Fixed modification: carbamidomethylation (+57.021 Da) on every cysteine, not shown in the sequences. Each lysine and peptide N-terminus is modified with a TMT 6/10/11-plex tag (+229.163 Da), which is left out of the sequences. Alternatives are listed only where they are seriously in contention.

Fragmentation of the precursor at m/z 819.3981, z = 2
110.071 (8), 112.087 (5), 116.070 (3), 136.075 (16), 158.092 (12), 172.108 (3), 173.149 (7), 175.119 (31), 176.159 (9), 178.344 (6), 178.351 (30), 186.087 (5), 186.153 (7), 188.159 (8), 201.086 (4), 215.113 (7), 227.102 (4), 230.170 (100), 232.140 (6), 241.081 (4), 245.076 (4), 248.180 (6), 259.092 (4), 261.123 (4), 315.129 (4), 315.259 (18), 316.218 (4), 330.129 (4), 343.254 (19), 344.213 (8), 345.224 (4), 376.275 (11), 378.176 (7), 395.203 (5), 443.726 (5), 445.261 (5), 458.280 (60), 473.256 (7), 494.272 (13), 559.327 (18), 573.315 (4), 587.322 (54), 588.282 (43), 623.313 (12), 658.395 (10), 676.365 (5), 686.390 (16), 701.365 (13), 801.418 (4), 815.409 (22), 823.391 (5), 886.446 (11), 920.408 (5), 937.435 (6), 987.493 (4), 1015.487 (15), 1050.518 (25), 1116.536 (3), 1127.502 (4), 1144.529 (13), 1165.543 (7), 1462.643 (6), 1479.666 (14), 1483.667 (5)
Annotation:
| m/z | ion |
|---|---|
| 175.119 | y1 |
| 232.140 | y2 |
| 395.203 | y3 |
| 494.272 | y4 |
| 623.313 | y5 |
| 823.391 | y7 |
| 937.435 | y8 |
| 1050.518 | y9 |
| 1165.543 | y10 |
| 344.213 | b1 |
| 473.256 | b2 |
| 588.282 | b3 |
| 701.365 | b4 |
| 815.409 | b5 |
| 886.446 | b6 |
| 1015.487 | b7 |
| 1144.529 | b8 |
| 158.092 | y1-17 |
| 215.113 | y2-17 |
| 378.176 | y3-17 |
| 920.408 | y8-17 |
| 1127.502 | b8-17 |
| 316.218 | a1 |
| 445.261 | a2 |
| 987.493 | a7 |
| 1116.536 | a8 |
| 315.129 | internal NAE |
| 330.129 | internal AEE |
| 112.087 | R-17 immonium |
| 136.075 | Y immonium |
| 230.170 | whole tag |
Sequence: NEDLNAEEVYGR [very high, 99%]
Chemical formula: C66[13C]4H109N18[15N]O26 | Share of listed intensity explained: 54% | Bond coverage: 11 of 11 | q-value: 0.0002 | Precursor neutral mass: 1636.782 Da

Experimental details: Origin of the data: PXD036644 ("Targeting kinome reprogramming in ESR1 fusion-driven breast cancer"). The study covers Homo sapiens and Mus musculus. Sample details: material: patient-derived xenograft tumor; clinical group: ER-positive breast cancer; fraction: 04. Cleaved with trypsin. The measurements used LTQ Orbitrap as the mass spectrometer and HCD for fragmentation.